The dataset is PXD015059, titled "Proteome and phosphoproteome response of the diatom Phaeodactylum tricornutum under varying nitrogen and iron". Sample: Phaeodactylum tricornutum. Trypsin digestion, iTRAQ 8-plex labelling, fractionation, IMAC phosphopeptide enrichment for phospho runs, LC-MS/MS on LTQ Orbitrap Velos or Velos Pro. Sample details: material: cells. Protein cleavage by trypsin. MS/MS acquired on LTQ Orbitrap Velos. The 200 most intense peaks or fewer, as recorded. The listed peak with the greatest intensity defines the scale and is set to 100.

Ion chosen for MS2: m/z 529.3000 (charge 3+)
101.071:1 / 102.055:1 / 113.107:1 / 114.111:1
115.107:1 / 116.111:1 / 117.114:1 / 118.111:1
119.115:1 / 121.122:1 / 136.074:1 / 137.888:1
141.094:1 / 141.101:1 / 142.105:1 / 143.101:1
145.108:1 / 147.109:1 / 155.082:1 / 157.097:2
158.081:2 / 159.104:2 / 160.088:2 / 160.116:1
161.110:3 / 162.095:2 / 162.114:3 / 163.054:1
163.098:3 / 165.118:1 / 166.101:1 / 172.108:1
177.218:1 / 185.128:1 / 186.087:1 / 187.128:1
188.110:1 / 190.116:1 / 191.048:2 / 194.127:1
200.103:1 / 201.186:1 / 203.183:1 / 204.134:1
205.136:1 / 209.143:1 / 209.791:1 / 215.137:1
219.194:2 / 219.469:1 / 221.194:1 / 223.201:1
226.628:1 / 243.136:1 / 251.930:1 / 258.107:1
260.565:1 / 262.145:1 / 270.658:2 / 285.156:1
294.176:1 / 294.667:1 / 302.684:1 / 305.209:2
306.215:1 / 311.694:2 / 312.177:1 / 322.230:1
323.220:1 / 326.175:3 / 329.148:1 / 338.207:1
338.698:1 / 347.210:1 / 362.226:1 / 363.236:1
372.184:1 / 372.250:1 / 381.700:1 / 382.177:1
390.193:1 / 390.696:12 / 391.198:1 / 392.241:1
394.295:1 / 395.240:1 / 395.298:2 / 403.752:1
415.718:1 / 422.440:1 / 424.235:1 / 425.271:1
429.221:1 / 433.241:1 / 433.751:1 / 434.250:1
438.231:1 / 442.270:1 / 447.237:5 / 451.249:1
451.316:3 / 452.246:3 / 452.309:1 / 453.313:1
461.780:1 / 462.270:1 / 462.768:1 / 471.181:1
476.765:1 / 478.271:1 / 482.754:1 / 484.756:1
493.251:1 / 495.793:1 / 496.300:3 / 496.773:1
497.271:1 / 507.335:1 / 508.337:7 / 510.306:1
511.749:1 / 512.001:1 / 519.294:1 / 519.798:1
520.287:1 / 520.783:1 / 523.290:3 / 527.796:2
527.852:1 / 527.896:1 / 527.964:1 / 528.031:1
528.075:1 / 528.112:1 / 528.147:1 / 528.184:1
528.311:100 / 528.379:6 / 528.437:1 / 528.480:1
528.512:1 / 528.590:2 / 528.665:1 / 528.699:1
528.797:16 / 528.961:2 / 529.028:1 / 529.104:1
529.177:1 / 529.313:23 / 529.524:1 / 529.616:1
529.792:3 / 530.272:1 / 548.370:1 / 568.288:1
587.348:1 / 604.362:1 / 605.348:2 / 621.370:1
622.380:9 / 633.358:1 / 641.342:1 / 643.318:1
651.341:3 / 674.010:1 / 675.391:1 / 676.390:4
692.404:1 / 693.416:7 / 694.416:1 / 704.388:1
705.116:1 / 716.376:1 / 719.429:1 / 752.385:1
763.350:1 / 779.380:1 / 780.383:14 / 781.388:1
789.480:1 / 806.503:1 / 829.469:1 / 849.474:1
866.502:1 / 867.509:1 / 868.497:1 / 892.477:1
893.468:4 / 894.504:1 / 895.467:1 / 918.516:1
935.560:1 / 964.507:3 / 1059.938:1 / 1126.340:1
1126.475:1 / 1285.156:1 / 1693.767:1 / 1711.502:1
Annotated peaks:
* 451.316 = y1
* 508.337 = y2
* 622.380 = y3
* 311.694 = y3²⁺
* 693.416 = y4
* 347.210 = y4²⁺
* 806.503 = y5
* 403.752 = y5²⁺
* 452.246 = b1
* 651.341 = b3
* 780.383 = b4
* 893.468 = b5
* 964.507 = b6
* 605.348 = y3-NH3
* 676.390 = y4-NH3
* 338.698 = y4-NH3²⁺
* 789.480 = y5-NH3
* 395.240 = y5-NH3²⁺
* 918.516 = y6-NH3
* 763.350 = b4-NH3
* 829.469 = b5-CH4SO
* 752.385 = a4
* 172.108 = int AQ-CO
* 185.128 = int LA
* 186.087 = int AN
* 200.103 = int AQ
* 258.107 = int QE
* 101.071 = Imm-Q
* 102.055 = Imm-E
* 305.209 = intact tag
* 113.107 = reporter ion
* 114.111 = reporter ion
* 115.107 = reporter ion
* 116.111 = reporter ion
* 117.114 = reporter ion
* 118.111 = reporter ion
* 119.115 = reporter ion
* 121.122 = reporter ion
* 306.215 = intact tag iso1
* 694.416 = y4 iso1
* 781.388 = b4 iso1
ID: (itraq8)-M(ox)AQELANGK(itraq8) (high, 99%)
PTMs: an iTRAQ 8-plex tag on the N-terminus, oxidation on M1 and an iTRAQ 8-plex tag on K9 | Precursor error: +1.7 ppm | Intensity explained: 22% | Bonds covered: 7 of 8 | Source protein: Protein fucoxanthin chlorophyll a/c protein (Lhcx2, B7FR60) | Protein positions: 187-195 | Precursor neutral mass: 1584.878 Da | Peptide ends: one end was not made by the enzyme | Stretches of unproven order: A2-Q3